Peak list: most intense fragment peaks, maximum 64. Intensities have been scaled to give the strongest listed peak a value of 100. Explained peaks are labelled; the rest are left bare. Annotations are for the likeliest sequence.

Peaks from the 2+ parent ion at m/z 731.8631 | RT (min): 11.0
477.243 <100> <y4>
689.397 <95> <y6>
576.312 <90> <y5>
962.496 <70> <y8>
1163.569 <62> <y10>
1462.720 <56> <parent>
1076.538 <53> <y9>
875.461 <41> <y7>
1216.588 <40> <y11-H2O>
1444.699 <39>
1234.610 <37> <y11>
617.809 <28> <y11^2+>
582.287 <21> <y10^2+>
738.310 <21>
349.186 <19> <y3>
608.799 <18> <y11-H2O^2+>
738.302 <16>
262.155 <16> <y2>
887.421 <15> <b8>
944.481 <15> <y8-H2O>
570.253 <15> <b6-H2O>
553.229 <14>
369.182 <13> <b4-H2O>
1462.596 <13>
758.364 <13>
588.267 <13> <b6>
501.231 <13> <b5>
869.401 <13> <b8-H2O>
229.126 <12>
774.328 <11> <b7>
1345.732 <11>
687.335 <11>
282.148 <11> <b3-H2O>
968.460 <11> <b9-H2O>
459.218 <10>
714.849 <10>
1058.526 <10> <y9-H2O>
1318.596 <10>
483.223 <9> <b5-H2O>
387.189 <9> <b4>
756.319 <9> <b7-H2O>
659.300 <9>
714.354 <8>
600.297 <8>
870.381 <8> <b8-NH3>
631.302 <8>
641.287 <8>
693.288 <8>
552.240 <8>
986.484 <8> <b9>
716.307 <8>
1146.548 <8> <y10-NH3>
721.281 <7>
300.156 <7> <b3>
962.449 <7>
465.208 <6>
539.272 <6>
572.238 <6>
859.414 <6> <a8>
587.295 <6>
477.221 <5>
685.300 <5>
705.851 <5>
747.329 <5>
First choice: EVASNSE[Carbamidomethyl]LVQSSR, 90%
PTMs: carbamidomethylation on E7
Chemical formula: C58H99N19O25
Cleavages seen: 10 of 12
Protein: Keratin, type I cytoskeletal 16 (KRT16, P08779)
Protein's organism: Homo sapiens
Measured neutral mass: 1461.712 Da
Residues the ladder does not order: E1-V2, S12-R13

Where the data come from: Digest: trypsin. The spectra were recorded on timsTOF Pro.